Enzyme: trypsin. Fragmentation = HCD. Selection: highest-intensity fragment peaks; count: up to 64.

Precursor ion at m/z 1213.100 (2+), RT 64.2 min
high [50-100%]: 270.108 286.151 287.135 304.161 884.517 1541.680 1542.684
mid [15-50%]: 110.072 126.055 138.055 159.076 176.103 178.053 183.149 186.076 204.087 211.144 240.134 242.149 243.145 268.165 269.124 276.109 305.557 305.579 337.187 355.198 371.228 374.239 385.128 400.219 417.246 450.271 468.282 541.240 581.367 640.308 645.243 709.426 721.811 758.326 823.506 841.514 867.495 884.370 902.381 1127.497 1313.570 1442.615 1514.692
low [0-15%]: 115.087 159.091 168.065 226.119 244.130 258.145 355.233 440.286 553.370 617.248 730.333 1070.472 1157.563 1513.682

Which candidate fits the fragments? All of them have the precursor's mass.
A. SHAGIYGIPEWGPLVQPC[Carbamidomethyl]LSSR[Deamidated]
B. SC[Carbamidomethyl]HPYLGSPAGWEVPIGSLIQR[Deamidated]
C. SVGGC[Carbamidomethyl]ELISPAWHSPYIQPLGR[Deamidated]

B, namely SC[Carbamidomethyl]HPYLGSPAGWEVPIGSLIQR[Deamidated]. Series b and y, matched ions: 2 for A, 14 for B and 2 for C.

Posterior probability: 90%
Annotated peaks:
- 110.072: H immonium
- 159.076: y1-NH3+
- 159.091: W immonium
- 176.103: y1+
- 226.119: int. PAG
- 240.134: int. LGS-H2O
- 258.145: int. LGS
- 268.165: int. PIG
- 286.151: y2-H2O+
- 287.135: y2-NH3+
- 304.161: y2+
- 355.198: int. LGSP
- 355.233: int. LIQ
- 371.228: int. IGSL
- 385.128: b3+
- 400.219: y3-NH3+
- 417.246: y3+
- 468.282: int. PIGSL
- 541.240: int. PAGWE
- 581.367: int. PIGSLI
- 617.248: a5+
- 640.308: int. PAGWEV
- 645.243: b5+
- 721.811: b13++
- 730.333: a6+
- 758.326: b6+
- 867.495: y8-NH3+
- 884.370: b8-H2O+
- 884.517: y8+
- 902.381: b8+
- 1070.472: b10+
- 1127.497: b11+
- 1313.570: b12+
- 1442.615: b13+
- 1513.682: a14+
- 1541.680: b14+
- 1542.684: b14+ 13C